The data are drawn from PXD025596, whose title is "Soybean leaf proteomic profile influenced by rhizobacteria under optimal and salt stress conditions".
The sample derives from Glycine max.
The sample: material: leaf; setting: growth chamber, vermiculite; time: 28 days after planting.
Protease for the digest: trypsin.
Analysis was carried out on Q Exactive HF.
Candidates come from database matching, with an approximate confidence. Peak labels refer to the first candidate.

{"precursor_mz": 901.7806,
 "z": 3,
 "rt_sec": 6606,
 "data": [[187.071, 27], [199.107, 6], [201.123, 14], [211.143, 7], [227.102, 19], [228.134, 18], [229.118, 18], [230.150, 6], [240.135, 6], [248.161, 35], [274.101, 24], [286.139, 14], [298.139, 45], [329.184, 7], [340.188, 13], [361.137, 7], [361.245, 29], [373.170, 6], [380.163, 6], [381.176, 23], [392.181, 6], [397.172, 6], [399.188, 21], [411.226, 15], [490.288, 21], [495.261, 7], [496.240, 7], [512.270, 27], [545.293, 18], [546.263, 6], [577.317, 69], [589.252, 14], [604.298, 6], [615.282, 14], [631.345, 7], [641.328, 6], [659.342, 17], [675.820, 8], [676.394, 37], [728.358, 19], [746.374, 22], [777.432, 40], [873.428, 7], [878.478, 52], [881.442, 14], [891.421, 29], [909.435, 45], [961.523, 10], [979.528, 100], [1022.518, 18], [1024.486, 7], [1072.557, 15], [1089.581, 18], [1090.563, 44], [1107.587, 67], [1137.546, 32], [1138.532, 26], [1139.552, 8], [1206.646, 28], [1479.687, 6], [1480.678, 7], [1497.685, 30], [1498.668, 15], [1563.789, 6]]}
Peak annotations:
979.53: y9
577.32: y5
1107.59: y10
878.48: y8
909.44: b8
298.14: int(PEA)
1090.56: y10-NH3
777.43: y7
676.39: y6
248.16: y2
1137.55: b10
1497.69: b14
891.42: b8-H2O
361.25: y3
1206.65: y11
187.07: int(GE)
512.27: b5
1138.53: y21-NH3 2+
274.10: int(SGE)
746.37: b7
490.29: y4
399.19: int(PEAT)
728.36: b7-H2O
227.10: int(PE)
545.29: y10-H2O 2+
229.12: int(LD)
228.13: int(VQ)
1089.58: y10-H2O
1022.52: b9
659.34: b6
411.23: b4
201.12: int(TV)
286.14: int(GEV)
881.44: a8
340.19: b3
961.52: y9-H2O
211.14: b2
329.18: int(VQT)
1480.68: b14-H2O isotope
361.14: int(SSGE)
631.35: a6
230.15: y2-H2O
392.18: int(YLD)
373.17: int(SGEV)
1479.69: b14-H2O
641.33: b6-H2O
199.11: int(PE-CO)
Call: LPEATFSYLDSSGEVQTTTVSELTK (99%)
PTMs: none | Chemical formula: C118H187N27O45 | Calculated monoisotopic mass: 2702.3174 Da | Precursor mass error: +0.9 ppm | Explained intensity: 88% | Bonds covered: 19 of 24 | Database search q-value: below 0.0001 | Neutral mass: 2702.320 Da | Order taken from the database: L1-P2, S11-E14, T24-K25